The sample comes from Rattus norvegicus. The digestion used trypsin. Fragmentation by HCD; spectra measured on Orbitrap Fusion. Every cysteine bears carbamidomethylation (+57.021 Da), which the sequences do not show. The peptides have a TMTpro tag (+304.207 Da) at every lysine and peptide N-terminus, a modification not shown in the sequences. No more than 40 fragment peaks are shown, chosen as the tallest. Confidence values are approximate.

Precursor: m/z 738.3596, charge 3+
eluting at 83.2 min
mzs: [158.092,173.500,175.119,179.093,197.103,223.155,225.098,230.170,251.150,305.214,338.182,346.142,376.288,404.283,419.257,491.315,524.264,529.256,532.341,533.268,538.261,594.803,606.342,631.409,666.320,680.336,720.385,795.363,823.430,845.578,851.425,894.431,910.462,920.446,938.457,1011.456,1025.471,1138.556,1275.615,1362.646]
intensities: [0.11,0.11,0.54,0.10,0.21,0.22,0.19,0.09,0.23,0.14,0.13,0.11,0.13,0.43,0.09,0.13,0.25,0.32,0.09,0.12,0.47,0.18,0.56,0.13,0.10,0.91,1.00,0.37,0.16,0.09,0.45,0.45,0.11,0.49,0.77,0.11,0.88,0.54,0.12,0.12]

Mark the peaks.
  175.119 y(1)
  533.268 y(4)
  680.336 y(5)
  795.363 y(6)
  894.431 y(7)
  1025.471 y(8)
  1138.556 y(9)
  1275.615 y(10)
  1362.646 y(11)
  404.283 b(1)
  491.315 b(2)
  606.342 b(3)
  720.385 b(4)
  851.425 b(5)
  938.457 b(6)
  538.261 b(7)++
  594.803 b(8)++
  158.092 y(1)-NH3
  920.446 b(6)-H2O
  529.256 b(7)-H2O++
  376.288 a(1)
  823.430 a(5)
  910.462 a(6)
  197.103 int SH-CO
  223.155 int HL-CO
  225.098 int SH
  251.150 int HL
  338.182 int SHL
  346.142 int MVD
  305.214 intact tag

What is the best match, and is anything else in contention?
VSDNMSHLMVDFTQER (99%)